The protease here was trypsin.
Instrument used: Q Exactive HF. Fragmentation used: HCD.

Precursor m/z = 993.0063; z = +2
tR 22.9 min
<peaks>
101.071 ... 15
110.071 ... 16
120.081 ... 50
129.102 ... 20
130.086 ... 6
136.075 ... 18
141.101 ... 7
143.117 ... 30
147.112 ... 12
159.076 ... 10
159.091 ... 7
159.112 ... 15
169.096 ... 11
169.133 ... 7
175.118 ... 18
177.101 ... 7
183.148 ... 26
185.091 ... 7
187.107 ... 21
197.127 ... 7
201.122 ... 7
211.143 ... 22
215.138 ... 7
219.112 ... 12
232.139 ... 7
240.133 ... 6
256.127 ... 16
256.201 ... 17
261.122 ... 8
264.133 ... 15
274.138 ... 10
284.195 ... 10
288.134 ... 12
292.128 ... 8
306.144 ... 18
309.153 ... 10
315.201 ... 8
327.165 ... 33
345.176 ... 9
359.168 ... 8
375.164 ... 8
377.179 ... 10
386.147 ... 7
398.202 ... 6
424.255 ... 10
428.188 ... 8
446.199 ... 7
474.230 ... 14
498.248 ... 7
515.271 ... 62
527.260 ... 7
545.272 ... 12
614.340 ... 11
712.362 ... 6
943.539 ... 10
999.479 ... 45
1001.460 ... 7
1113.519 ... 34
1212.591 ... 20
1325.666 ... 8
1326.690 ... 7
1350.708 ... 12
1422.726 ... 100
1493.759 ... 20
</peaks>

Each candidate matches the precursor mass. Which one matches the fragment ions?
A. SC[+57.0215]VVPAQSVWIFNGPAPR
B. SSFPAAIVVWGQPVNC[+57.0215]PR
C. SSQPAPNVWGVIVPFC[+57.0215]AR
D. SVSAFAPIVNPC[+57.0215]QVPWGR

Which one? D, SVSAFAPIVNPC[+57.0215]QVPWGR. In terms of matched b and y ions, the counts are 2 for A, 3 for B, 1 for C and 13 for D.

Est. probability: 0.99
Labelled peaks: 1422.73: y12; 515.27: y4; 120.08: imm. F; 999.48: y8; 1113.52: y9; 327.17: b4-H2O; 183.15: internal-PI-CO; 211.14: internal-PI; 187.11: b2; 1212.59: y10; 1493.76: y13; 175.12: y1; 306.14: internal-SAF; 256.13: b3-H2O; 101.07: imm. Q; 159.11: a2; 474.23: b5-H2O; 545.27: b6-H2O; 288.13: internal-SAF-H2O; 219.11: internal-AF; 614.34: y5; 169.10: b2-H2O; 424.26: internal-PIVN; 159.08: internal-SA; 274.14: b3; 377.18: internal-SAFA; 345.18: b4; 1325.67: y11; 197.13: internal-VP; 386.15: internal-PC[+57.0215]Q; 169.13: internal-VP-CO; 498.25: y4-NH3; 159.09: imm. W; 232.14: y2